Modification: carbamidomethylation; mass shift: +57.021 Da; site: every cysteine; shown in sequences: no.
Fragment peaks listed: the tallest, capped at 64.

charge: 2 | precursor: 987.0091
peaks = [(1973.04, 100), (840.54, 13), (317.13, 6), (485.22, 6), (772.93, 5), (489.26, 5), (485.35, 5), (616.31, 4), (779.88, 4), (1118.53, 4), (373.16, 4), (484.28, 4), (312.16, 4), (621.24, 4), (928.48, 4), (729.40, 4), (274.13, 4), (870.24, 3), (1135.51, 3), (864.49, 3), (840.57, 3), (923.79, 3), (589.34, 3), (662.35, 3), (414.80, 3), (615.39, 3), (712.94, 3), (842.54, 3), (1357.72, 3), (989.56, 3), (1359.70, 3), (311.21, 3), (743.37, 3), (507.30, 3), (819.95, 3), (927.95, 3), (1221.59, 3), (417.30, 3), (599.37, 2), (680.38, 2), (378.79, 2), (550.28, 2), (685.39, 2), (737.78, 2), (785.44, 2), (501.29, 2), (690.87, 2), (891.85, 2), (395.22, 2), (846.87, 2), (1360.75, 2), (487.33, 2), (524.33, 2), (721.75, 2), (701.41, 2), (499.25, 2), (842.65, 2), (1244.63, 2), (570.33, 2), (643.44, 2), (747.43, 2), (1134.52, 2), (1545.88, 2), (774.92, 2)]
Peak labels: y(5) = 487.33, y(6) +Q = 615.39, y(8) +PK = 840.54, y(11) +CED = 1244.63, y(12) +L = 1357.72, b(3) +VGC = 317.13, b(6) +LSV = 616.31, b(7) +L = 729.40, y(15)-H2O++ = 819.95, y(17)-H2O++ = 928.48, a(7) = 701.41, prec = 1973.04
ID: VGCLSVLCEDPKQAVAVK
Conf.: high, 90%
Mods: only the fixed ones; Matched intensity: 50%; Backbone bonds with an ion: 6 of 17; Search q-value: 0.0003; Observed mass: 1972.004 Da

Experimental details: The origin of the sample is Arabidopsis thaliana. Sample details: material: seedlings; time: 10 days; extract: anti-GFP immunoprecipitation. Proteolysis: trypsin. Peptides were fragmented with CID and the spectra were recorded on timsTOF Pro.